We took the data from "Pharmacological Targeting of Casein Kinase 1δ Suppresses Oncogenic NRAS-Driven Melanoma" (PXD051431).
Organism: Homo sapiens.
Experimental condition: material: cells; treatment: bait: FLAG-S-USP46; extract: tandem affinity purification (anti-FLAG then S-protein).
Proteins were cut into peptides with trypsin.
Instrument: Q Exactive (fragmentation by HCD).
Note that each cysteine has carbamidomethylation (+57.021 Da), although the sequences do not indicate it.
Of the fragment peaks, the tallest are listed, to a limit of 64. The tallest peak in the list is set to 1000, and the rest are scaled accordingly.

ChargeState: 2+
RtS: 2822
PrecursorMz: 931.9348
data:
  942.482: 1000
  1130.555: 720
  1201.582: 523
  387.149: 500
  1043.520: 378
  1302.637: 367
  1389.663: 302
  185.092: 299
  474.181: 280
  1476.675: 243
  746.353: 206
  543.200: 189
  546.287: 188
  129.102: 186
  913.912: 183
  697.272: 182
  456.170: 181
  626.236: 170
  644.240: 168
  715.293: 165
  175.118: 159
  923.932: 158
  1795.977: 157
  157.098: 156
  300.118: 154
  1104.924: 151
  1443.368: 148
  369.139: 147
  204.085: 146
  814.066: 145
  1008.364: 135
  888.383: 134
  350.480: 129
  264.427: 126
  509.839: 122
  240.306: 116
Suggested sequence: SPSDSSTASTPVAEQ(deam)IER
Reliability: 95%
Theoretical neutral mass: 1861.8541 Da | Precursor error: +0.5 ppm | Matched intensity: 73% | Bond coverage: 11 of 17 | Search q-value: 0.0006 | Protein match: Drebrin (DBN1, Q16643) | Residues: 337-354 | Taxon: Homo sapiens | Precursor neutral mass: 1861.855 Da | Residues the ladder does not order: S1-P2, S3-D4, P11-V12, A13-E14, Q15-E17
Identified fragments: a2 (157.098); y1 (175.118); b2 (185.092); PSD internal (300.118); b4-H2O (369.139); b4 (387.149); b5-H2O (456.170); b5 (474.181); b6-H2O (543.200); y4 (546.287); b7-H2O (644.240); b8-H2O (715.293); y6 (746.353); y8 (942.482); y9 (1043.520); y10 (1130.555); y11 (1201.582); y12 (1302.637); y13 (1389.663); y14 (1476.675)